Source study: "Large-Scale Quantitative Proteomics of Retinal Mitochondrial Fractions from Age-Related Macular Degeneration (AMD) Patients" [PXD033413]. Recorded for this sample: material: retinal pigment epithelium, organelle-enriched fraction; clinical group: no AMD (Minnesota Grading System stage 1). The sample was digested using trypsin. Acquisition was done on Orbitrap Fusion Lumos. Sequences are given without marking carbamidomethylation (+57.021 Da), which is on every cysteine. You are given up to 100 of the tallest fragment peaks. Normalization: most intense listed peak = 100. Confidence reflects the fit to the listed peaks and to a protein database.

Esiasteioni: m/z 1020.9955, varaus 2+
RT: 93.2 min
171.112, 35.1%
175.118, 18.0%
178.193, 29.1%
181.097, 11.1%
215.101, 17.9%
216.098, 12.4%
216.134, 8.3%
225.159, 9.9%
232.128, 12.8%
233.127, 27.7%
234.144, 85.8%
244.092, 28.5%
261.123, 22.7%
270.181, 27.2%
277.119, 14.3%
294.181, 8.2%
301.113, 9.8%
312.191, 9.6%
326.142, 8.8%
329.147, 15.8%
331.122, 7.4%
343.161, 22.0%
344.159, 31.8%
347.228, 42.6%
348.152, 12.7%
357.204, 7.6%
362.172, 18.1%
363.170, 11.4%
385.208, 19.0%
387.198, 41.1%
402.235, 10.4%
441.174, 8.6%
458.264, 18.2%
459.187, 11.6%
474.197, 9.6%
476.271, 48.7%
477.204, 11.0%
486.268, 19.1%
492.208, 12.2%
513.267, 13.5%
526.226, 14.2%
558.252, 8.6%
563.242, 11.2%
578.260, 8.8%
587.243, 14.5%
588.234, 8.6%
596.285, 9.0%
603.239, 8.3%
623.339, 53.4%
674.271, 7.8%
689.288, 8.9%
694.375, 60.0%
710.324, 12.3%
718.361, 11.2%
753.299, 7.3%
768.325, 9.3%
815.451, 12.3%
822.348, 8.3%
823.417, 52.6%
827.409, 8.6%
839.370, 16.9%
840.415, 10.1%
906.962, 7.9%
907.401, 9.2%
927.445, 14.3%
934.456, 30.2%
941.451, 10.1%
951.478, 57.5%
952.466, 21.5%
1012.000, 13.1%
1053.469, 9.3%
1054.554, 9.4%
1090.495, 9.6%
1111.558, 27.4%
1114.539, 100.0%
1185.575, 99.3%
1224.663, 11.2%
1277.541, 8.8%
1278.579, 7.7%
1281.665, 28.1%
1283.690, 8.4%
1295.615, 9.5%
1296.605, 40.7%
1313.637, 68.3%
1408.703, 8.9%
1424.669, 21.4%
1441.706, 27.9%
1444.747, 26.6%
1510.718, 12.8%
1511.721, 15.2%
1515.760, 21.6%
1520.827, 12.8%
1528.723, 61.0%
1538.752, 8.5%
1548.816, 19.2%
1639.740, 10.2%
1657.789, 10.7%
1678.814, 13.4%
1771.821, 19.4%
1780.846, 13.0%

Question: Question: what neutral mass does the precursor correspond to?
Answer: Applying (m/z − 1.00728) × 2 yields 2039.976 Da.

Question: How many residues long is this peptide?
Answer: Peptide length = 18 residues.

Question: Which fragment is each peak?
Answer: y2 (234.144); y3 (347.228); y4 (476.271); y5 (623.339); y6 (694.375); y7 (823.417); y8 (951.478); y9 (1114.539); y10 (1185.575); y11 (1313.637); y12 (1441.706); y13 (1528.723); y15 (1771.821); b2 (171.112); b3 (270.181); b4 (385.208); b5 (513.267); b9 (927.445); y2-H2O (216.134); y4-H2O (458.264); y8-NH3 (934.456); y11-H2O (1295.615); y11-NH3 (1296.605); y12-NH3 (1424.669); y13-H2O (1510.718); VD internal (215.101); QS internal (216.098); DQ internal (244.092); FE internal (277.119); QEA internal (329.147); DQS internal (331.122); VDQ internal (343.161); EAF internal (348.152); AYQE internal (492.208); y13-H2O M+1 (1511.721)

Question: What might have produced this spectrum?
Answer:
* GIVDQSQQAYQEAFEISK: very strong

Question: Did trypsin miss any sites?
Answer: There are none.

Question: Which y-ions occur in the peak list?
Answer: y2, y3, y4, y5, y6, y7, y8, y9, y10, y11, y12, y13 and y15.

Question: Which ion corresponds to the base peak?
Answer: The peak at m/z 1114.539 belongs to y9, i.e. the last 9 residues (YQEAFEISK), charge 1+.

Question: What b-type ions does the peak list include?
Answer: b2, b3, b4, b5 and b9.